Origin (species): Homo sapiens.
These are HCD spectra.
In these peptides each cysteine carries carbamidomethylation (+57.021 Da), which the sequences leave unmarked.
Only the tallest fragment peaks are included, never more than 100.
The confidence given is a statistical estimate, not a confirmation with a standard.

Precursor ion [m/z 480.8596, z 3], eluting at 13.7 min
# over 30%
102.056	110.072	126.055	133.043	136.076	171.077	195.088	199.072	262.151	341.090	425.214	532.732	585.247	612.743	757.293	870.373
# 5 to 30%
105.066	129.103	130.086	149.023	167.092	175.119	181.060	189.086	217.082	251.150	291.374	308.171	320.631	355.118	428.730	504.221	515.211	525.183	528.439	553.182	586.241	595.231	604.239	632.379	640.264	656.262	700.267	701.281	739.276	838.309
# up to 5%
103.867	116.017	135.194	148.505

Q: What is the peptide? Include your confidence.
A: ESCGHLGDCYSR
Posterior probability: 0.99

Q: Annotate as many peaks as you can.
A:
175.119: y1 +R
262.151: y2 +S
425.214: y3 +Y
585.247: y4 +C
700.267: y5 +D
757.293: y6 +G
870.373: y7 +L
504.221: y8(2+) +H
532.732: y9(2+) +G
612.743: y10(2+) +C
656.262: y11(2+) +S
217.082: b2 +ES
739.276: y6-H2O
604.239: y10-NH3(2+)
199.072: b2-H2O
553.182: b5-H2O
838.309: b8-H2O
102.056: a1
189.086: a2
167.092: internal GH-CO
195.088: internal GH
251.150: internal HL
308.171: internal GHL
355.118: internal CGH
110.072: imm(H)
133.043: imm(C(cam))
136.076: imm(Y)